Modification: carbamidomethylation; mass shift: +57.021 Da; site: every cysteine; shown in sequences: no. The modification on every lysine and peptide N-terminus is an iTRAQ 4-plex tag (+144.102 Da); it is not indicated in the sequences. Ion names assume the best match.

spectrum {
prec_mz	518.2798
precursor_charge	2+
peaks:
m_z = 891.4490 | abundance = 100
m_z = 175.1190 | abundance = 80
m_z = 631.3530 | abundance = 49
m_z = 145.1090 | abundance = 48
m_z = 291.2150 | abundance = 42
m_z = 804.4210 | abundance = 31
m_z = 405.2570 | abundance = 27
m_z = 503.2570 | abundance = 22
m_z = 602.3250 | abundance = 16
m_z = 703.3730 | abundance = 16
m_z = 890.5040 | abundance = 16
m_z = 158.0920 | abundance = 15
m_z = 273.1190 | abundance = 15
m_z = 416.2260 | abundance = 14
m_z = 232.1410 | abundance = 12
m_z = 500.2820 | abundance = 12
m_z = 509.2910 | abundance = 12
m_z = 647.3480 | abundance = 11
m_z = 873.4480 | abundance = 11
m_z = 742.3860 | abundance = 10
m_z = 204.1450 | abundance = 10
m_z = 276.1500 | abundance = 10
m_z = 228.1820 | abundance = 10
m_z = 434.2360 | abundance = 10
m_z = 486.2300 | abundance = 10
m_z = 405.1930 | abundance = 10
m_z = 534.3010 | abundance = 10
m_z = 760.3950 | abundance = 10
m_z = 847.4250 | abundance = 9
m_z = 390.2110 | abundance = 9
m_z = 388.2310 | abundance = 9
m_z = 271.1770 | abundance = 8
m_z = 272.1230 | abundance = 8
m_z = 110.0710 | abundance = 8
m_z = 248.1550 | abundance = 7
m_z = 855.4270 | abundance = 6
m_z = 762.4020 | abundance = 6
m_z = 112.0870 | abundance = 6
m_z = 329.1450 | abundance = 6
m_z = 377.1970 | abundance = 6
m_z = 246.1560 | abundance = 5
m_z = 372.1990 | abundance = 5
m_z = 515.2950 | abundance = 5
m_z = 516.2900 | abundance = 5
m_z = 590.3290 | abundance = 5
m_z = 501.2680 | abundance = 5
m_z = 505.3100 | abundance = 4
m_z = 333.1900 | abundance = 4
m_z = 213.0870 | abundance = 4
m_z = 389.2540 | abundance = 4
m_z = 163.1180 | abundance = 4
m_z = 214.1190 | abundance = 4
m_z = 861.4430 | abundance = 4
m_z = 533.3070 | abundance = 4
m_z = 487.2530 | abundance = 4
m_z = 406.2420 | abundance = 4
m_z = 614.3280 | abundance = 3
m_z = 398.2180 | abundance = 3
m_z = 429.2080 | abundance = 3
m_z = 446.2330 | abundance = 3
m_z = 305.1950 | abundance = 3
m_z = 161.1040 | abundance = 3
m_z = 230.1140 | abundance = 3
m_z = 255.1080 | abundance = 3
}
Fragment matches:
175.1190	y1
446.2330	y4
503.2570	y5
602.3250	y6
703.3730	y7
804.4210	y8
232.1410	b1
333.1900	b2
434.2360	b3
533.3070	b4
590.3290	b5
647.3480	b6
861.4430	b8
158.0920	y1-NH3
273.1190	y2-NH3
429.2080	y4-NH3
486.2300	y5-NH3
416.2260	b3-H2O
515.2950	b4-H2O
204.1450	a1
305.1950	a2
406.2420	a3
505.3100	a4
214.1190	internal VGG
272.1230	internal GVD
329.1450	internal GGVD
112.0870	imm(R-NH3)
145.1090	cleaved tag
Proposed sequence: STTVGGVDR - confident, 99%
Molecular formula: C39[13C]3H74N13[15N]O16
Share of listed intensity explained: 45%
Bonds covered: 7 of 8
Source protein: Tubulin polymerization-promoting protein family member 2 (Tppp2, Q0P5Y3)
Residues: 111-119
Species: Mus musculus

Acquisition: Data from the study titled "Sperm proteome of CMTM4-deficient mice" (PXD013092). Derived from Mus musculus. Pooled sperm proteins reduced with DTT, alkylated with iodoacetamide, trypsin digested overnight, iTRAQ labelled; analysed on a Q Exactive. Experimental condition: material: sperm; itraq mix: Cmtm4 knockout and wild type. The proteins had been digested by trypsin. Instrument = Q Exactive.